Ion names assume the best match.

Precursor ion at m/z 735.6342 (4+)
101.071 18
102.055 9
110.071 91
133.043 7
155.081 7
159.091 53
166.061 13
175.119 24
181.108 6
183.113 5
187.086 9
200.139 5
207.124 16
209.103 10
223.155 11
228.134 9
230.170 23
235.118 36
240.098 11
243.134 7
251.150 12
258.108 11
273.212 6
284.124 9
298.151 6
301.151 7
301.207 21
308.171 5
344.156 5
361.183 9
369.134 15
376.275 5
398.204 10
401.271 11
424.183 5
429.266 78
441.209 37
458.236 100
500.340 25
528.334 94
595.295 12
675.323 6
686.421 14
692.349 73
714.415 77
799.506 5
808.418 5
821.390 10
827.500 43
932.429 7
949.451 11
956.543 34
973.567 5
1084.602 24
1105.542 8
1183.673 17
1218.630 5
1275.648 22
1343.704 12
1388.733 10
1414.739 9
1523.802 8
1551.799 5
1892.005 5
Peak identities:
| m/z | ion |
|---|---|
| 175.12 | y1 |
| 361.18 | y3 |
| 458.24 | y4 |
| 595.30 | y5 |
| 298.15 | y5^2 |
| 692.35 | y6 |
| 821.39 | y7 |
| 949.45 | y8 |
| 1105.54 | y10 |
| 1218.63 | y11 |
| 1275.65 | y12 |
| 1388.73 | y13 |
| 301.21 | b1 |
| 429.27 | b2 |
| 528.33 | b3 |
| 714.42 | b4 |
| 827.50 | b5 |
| 956.54 | b6 |
| 1084.60 | b7 |
| 1183.67 | b8 |
| 1343.70 | b9 |
| 1414.74 | b10 |
| 1551.80 | b11 |
| 1892.01 | b15 |
| 344.16 | y3-NH3 |
| 441.21 | y4-NH3 |
| 675.32 | y6-NH3 |
| 932.43 | y8-NH3 |
| 273.21 | a1 |
| 401.27 | a2 |
| 500.34 | a3 |
| 686.42 | a4 |
| 799.51 | a5 |
| 1523.80 | a11 |
| 155.08 | int(PG) |
| 181.11 | int(AH-CO) |
| 200.14 | int(QV-CO) |
| 207.12 | int(PH-CO) |
| 209.10 | int(AH) |
| 223.16 | int(HL-CO) |
| 228.13 | int(QV) |
| 235.12 | int(PH) |
| 240.10 | int(EQ-H2O) |
| 243.13 | int(LE) |
| 251.15 | int(HL) |
| 258.11 | int(EQ) |
| 284.12 | int(PGE) |
| 308.17 | int(HLG) |
| 369.13 | int(C[+57.0215]AH) |
| 101.07 | Q immonium |
| 102.06 | E immonium |
| 110.07 | H immonium |
| 133.04 | C(cam) immonium |
| 159.09 | W immonium |
| 230.17 | intact tag |
Peptide: [+229.1629]-AQVWLEQVC[+57.0215]AHLGLGVQEPHPGER
Probability: 99%
Could also be: n/a
Modifications: a TMT 6/10/11-plex tag on the N-terminus and carbamidomethylation on C9; Chemical formula: C127[13C]4H204N37[15N]O37S; Calculated mass: 2938.5075 Da; Precursor mass error: +0.1 ppm; Protein match: Nicotinate phosphoribosyltransferase (NAPRT, Q6XQN6); Precursor neutral mass: 2938.508 Da

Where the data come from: Organism: Homo sapiens. Sample details: material: secretome (cell culture supernatant). Cleavage enzyme: trypsin. The data come from Q Exactive.